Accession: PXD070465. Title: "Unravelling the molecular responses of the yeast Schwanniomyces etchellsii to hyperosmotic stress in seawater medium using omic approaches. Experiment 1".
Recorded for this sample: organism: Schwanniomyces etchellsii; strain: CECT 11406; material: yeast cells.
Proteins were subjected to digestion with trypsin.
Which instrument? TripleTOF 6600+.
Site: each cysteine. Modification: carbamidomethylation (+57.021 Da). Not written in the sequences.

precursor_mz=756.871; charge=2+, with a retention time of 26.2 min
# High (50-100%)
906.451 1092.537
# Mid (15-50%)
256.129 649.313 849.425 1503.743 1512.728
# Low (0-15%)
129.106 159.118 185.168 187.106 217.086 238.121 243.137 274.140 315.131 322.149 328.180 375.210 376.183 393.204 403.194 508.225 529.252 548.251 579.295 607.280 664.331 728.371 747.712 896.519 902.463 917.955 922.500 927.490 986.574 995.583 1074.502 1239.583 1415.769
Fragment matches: {"649.313": "y6", "849.425": "y8 +SL", "906.451": "y9 +G", "1092.537": "y10 +W", "1239.583": "y11 +F", "187.106": "b2 +VS", "274.140": "b3 +S", "607.280": "b5 +FW", "1074.502": "y10-H2O", "256.129": "b3-H2O", "403.194": "b4-H2O", "1512.728": "precursor"}
Possible identities:
1. VSSFWGSLTSNAEK [0.90]
Modified residues: none; Share of listed intensity explained: 51%; Bond coverage: 6 of 13; Neutral mass: 1511.727 Da; Residues the ladder does not order: V1-S2, S7-L8, T9-K14